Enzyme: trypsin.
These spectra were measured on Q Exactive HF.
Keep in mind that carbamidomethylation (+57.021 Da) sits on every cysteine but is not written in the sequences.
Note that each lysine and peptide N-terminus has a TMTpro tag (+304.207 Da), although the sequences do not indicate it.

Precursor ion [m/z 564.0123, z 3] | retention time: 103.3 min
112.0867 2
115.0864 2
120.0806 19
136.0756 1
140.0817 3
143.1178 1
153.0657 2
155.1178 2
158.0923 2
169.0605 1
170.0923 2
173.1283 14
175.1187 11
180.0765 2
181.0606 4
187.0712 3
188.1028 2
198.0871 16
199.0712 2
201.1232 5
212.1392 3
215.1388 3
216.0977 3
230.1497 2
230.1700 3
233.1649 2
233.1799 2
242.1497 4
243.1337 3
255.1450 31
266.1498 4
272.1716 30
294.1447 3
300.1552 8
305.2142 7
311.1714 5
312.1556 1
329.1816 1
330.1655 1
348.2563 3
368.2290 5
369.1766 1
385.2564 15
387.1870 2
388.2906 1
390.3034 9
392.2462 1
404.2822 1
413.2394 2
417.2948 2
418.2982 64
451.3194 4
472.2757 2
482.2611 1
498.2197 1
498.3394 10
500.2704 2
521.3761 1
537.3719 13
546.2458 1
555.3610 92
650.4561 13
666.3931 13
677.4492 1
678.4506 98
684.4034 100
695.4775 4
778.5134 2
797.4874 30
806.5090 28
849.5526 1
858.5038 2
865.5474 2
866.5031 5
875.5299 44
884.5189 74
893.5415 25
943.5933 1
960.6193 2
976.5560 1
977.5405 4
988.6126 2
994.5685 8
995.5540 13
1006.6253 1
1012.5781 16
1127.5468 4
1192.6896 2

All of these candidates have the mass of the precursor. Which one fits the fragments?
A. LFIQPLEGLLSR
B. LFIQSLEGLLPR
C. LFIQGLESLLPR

Option B.

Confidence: 0.99
Explained peaks:
| m/z | ion |
|---|---|
| 112.0867 | R-NH3 immonium |
| 120.0806 | F immonium |
| 158.0923 | y_1-NH3 |
| 169.0605 | int. EG-H2O |
| 173.1283 | int. SL-CO |
| 175.1187 | y_1 |
| 187.0712 | int. EG |
| 188.1028 | int. QS-CO |
| 198.0871 | int. QS-H2O |
| 201.1232 | int. SL |
| 215.1388 | int. LE-CO |
| 216.0977 | int. QS |
| 242.1497 | int. IQ |
| 243.1337 | int. LE |
| 255.1450 | y_2-NH3 |
| 272.1716 | y_2 |
| 300.1552 | int. LEG |
| 305.2142 | whole tag |
| 311.1714 | int. IQS-H2O |
| 312.1556 | int. SLE-H2O |
| 329.1816 | int. IQS |
| 330.1655 | int. SLE |
| 368.2290 | y_3-NH3 |
| 385.2564 | y_3 |
| 387.1870 | int. SLEG |
| 390.3034 | a_1 |
| 413.2394 | int. LEGL |
| 418.2982 | b_1 |
| 498.3394 | y_4 |
| 537.3719 | a_2 |
| 555.3610 | y_5 |
| 650.4561 | a_3 |
| 666.3931 | y_6-H2O |
| 678.4506 | b_3 |
| 684.4034 | y_6 |
| 778.5134 | a_4 |
| 797.4874 | y_7 |
| 806.5090 | b_4 |
| 865.5474 | a_5 |
| 866.5031 | y_8-H2O |
| 875.5299 | b_5-H2O |
| 884.5189 | y_8 |
| 893.5415 | b_5 |
| 988.6126 | b_6-H2O |
| 994.5685 | y_9-H2O |
| 995.5540 | y_9-NH3 |
| 1006.6253 | b_6 |
| 1012.5781 | y_9 |
| 1192.6896 | b_8 |